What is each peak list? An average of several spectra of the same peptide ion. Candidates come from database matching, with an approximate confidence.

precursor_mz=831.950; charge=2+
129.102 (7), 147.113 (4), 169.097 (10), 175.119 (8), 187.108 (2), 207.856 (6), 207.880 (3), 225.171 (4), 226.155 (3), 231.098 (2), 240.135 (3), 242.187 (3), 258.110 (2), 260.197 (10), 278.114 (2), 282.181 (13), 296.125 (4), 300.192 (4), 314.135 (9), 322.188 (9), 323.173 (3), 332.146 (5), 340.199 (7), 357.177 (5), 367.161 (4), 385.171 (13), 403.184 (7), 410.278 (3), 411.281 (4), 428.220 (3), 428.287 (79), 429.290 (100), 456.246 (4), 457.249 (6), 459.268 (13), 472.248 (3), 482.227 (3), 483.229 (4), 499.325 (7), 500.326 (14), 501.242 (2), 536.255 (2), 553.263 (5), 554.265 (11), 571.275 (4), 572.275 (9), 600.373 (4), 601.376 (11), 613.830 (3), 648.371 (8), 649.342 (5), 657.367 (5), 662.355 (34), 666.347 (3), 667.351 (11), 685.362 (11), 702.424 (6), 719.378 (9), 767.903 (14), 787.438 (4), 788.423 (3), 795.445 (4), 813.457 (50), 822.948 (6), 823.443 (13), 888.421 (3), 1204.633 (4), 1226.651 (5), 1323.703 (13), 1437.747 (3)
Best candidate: KPNPPIKNEADNGLR, 99%
PTMs: none
Formula: C71H119N23O23
Monoisotopic mass: 1661.8849 Da
Bonds covered: 7 of 14
Fragment annotation:
| m/z | ion |
|---|---|
| 662.355 | y12++ |
| 767.903 | y14++ |
| 1323.703 | y12+ |
| 823.443 | precursor-NH3++ |
| 459.268 | y4+ |
| 322.188 | b3-H2O+ |
| 719.378 | y13++ |
| 175.119 | y1+ |
| 340.199 | b3+ |
| 822.948 | precursor-H2O++ |
| 1226.651 | y11+ |
| 1204.633 | b11+ |
| 323.173 | b3-NH3+ |
| 1437.747 | y13+ |
| 613.830 | y11++ |
| 888.421 | y8+ |
| 226.155 | b2+ |

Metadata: Derived from Escherichia coli. Peptides were fragmented with HCD.